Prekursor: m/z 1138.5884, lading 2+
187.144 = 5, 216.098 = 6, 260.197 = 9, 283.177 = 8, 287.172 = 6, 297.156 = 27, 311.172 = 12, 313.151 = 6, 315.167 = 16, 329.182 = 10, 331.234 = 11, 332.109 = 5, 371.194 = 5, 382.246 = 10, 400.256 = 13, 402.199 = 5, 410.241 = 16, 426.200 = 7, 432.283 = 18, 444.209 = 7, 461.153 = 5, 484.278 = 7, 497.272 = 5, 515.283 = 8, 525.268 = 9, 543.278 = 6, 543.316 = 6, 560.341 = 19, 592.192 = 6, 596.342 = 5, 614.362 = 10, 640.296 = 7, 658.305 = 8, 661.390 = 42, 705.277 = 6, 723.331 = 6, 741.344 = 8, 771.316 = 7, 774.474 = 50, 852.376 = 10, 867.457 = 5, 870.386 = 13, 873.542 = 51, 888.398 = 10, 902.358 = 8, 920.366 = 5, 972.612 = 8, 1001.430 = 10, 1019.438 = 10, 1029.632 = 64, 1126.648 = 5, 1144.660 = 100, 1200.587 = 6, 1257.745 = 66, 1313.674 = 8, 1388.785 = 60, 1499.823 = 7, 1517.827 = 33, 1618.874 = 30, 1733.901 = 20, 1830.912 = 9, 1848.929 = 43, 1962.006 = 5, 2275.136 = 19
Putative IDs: {"VGGTIDDTEMIDGVVLTQTAIK": "secure, 99%"}
Chemical formula: C97H166N24O36S; Calculated mass: 2275.1617 Da; Bond coverage: 17 of 21; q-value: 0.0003; From protein: T-complex protein 1 subunit delta (CCT4, P39078); Location: 200-221; Protein's organism: Saccharomyces cerevisiae; Precursor neutral mass: 2275.162 Da; Residues the ladder does not order: V1-T4, I21-K22
Interpreted peaks:
216.098	GGT internal
260.197	y2
287.172	a4
297.156	b4-H2O
315.167	b4
329.182	GGTI internal
331.234	y3
332.109	DDT internal
371.194	DGVV internal
402.199	TQTA internal
410.241	b5-H2O
432.283	y4
461.153	DDTE internal
515.283	a6
525.268	b6-H2O
543.278	b6
543.316	y5-NH3
560.341	y5
640.296	b7-H2O
658.305	b7
661.390	y6
741.344	b8-H2O
774.474	y7
867.457	y16^2
870.386	b9-H2O
873.542	y8
888.398	b9
972.612	y9
1001.430	b10-H2O
1019.438	b10
1029.632	y10
1126.648	y11-H2O
1144.660	y11
1257.745	y12
1388.785	y13
1499.823	y14-H2O
1517.827	y14
1618.874	y15
1733.901	y16
1830.912	y17-H2O
1848.929	y17
1962.006	y18

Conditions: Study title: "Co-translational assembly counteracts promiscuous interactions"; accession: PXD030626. Sample: Saccharomyces cerevisiae. The sample: material: affinity pull-down eluate. Peptides were produced with trypsin as the protease. Measured on Orbitrap Fusion Lumos. Note that fragments of known charge are reported as if singly charged.